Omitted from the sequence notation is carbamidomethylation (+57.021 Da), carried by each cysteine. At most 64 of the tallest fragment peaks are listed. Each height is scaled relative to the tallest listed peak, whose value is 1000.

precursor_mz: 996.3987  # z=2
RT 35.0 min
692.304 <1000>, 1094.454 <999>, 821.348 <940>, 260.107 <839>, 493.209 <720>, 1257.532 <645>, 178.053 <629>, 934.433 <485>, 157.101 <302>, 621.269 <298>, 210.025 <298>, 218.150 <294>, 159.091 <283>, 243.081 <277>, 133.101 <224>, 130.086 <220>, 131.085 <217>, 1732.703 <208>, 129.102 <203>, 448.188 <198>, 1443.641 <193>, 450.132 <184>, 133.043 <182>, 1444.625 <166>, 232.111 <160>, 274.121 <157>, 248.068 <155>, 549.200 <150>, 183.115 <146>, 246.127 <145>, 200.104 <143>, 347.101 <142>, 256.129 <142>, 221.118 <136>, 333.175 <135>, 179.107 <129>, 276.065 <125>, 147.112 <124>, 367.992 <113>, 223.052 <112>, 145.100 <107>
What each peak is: 129.102: y(1)-H2O, 130.086: y(1)-NH3, 133.043: imm(C(cam)), 147.112: y(1), 159.091: imm(W), 200.104: AQ internal, 218.150: y(2), 232.111: a(2), 246.127: CI-CO internal, 248.068: CS internal, 260.107: b(2), 274.121: CI internal, 276.065: CD internal, 333.175: y(3), 347.101: CDA internal, 450.132: CSSD internal, 493.209: y(4), 549.200: b(5), 621.269: y(5), 692.304: y(6), 821.348: y(7), 934.433: y(8), 1094.454: y(9), 1257.532: y(10), 1732.703: y(14)
Call: VCSSDWYCIEAQCDAK [0.99]
Formula: C82H122N22O30S3; Theoretical neutral mass: 1990.7859 Da; Precursor mass error: -1.5 ppm; Backbone bonds with an ion: 12 of 15; Protein's organism: Dictyostelium discoideum; Neutral mass: 1990.783 Da

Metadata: The origin of the sample is Dictyostelium discoideum. O-fucosylated proteins of Dictyostelium discoideum slugs were captured by immunoprecipitation with anti-O-Ser-fucose antibodies. Wild-type AX3 was compared with a spy knockout lacking the O-fucosyltransferase, using three biological replicates with three technical replicates each. Anti-FOS antibody bead immunoprecipitation from CHAPS lysate, elution with methylfucoside in urea, reduction, alkylation, LysC/trypsin digestion, C18 cleanup; nanoLC 75 min gradient, Q Exactive Plus, stepped HCD, top 20. Sample details: strain: AX3; genotype: wild type; treatment: immunoprecipitation with anti-O-Ser-fucose antibody; extract: anti-FOS immunoprecipitate. The peptides come from proteins digested with trypsin. Fragmentation: HCD; instrument: Q Exactive Plus.